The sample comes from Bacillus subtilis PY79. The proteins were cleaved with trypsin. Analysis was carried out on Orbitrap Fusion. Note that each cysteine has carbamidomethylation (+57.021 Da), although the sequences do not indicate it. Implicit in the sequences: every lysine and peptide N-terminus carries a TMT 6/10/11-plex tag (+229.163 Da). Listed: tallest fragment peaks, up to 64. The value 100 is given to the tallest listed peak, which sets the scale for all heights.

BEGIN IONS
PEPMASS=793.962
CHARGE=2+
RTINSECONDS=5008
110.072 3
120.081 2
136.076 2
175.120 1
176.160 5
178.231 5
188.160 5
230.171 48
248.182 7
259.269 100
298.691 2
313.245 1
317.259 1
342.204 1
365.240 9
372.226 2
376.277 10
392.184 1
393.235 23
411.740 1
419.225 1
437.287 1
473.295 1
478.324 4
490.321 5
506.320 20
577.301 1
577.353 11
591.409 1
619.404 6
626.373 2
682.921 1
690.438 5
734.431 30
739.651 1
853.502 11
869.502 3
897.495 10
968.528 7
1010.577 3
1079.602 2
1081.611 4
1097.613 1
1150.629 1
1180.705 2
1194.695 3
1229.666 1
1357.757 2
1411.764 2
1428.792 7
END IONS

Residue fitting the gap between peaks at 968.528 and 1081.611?
Measured gap 113.083 versus residue mass 113.084: a match to leucine or isoleucine (L/I).

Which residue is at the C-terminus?
It is lysine (K).

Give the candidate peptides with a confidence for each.
  YLIDYLSNK [firm]

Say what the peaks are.
230.171: tag ion, 734.431: b_4, 393.235: b_1, 506.320: b_2, 853.502: y_5, 577.353: y_3, 376.277: y_1, 897.495: b_5, 365.240: a_1, 968.528: y_6, 619.404: b_3, 690.438: y_4, 490.321: y_2, 1081.611: y_7, 478.324: a_2, 1010.577: b_6, 1194.695: y_8, 869.502: a_5, 136.076: Y immonium, 1079.602: b_7-H2O, 392.184: internal IDY, 591.409: a_3, 1097.613: b_7, 473.295: y_2-NH3, 342.204: internal LID

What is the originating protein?
Carboxypeptidase 1 (ypwA, P50848), residues 486 to 494.

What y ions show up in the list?
y1, y2, y3, y4, y5, y6, y7 and y8.